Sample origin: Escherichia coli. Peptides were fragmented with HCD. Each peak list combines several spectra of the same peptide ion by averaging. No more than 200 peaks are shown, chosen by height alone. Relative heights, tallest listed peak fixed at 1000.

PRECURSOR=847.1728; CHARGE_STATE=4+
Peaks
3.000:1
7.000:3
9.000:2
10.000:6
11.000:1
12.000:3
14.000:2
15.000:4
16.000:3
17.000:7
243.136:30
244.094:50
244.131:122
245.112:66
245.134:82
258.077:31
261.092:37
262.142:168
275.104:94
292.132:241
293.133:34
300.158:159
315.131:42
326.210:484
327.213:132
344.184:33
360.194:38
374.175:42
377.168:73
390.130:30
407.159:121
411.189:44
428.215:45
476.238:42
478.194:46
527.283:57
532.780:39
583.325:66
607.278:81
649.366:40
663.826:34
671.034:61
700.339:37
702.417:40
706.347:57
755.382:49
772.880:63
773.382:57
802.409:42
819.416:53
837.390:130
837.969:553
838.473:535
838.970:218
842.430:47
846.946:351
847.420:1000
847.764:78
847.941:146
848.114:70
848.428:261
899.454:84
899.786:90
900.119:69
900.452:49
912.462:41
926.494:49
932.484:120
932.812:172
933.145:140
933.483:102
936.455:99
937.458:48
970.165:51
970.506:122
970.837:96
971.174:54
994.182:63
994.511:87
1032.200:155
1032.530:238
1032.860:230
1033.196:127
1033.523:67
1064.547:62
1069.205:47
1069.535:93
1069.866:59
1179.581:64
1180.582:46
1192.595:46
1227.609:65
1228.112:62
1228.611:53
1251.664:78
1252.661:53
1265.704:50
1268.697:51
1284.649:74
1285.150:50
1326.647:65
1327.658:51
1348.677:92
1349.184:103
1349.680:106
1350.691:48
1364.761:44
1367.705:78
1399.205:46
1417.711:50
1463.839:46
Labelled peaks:
m/z 262.142: y2 +DK
m/z 377.168: y3 +D
m/z 476.238: y4 +V
m/z 607.278: y5 +M
m/z 706.347: y6 +V
m/z 837.390: y7 +M
m/z 936.455: y8 +V
m/z 1064.547: y9 +K
m/z 532.780: y9 2+
m/z 1179.581: y10 +D
m/z 1326.647: y11 +F
m/z 663.826: y11 2+
m/z 772.880: y13 2+ +AF
m/z 1227.609: y21 2+
m/z 1348.677: y23 2+ +EL
m/z 899.454: y23 3+
m/z 970.165: y25 3+ +LV
m/z 1032.200: y27 3+ +DA
m/z 292.132: b2 +YQ
m/z 407.159: b3 +D
m/z 478.194: b4 +A
m/z 932.484: b8
m/z 244.131: y2-H2O
m/z 245.112: y2-NH3
m/z 275.104: b2-NH3
m/z 390.130: b3-NH3
m/z 912.462: b16-H2O 2+
m/z 243.136: int EL
m/z 244.094: int QD
m/z 300.158: int DAL
m/z 315.131: int QDA
m/z 428.215: int QDAL
m/z 293.133: b2 isotope
m/z 773.382: y13 2+ isotope
m/z 899.786: y23 3+ isotope
m/z 900.119: y23 3+ 2nd isotope
m/z 900.452: y23 3+ 3rd isotope
m/z 933.483: b8 isotope
m/z 937.458: y8 isotope
m/z 970.506: y25 3+ isotope
m/z 970.837: y25 3+ 2nd isotope
m/z 971.174: y25 3+ 3rd isotope
m/z 1032.530: y27 3+ isotope
m/z 1032.860: y27 3+ 2nd isotope
m/z 1033.196: y27 3+ 3rd isotope
m/z 1180.582: y10 isotope
m/z 1228.112: y21 2+ isotope
m/z 1228.611: y21 2+ 2nd isotope
m/z 1327.658: y11 isotope
m/z 1349.184: y23 2+ isotope
m/z 1349.680: y23 2+ 2nd isotope
Assignment: YQDALVELAELREPVDAFFDKVMVMVDDK
Confidence in the match: 99%
Modifications: none; Chemical formula: C152H237N35O48S2; Calculated monoisotopic mass: 3384.6622 Da; Cleavages seen: 16 of 28; Residues the ladder does not order: Y1-Q2, L5-V6, E7-L8, A9-D16, A17-F18, D28-K29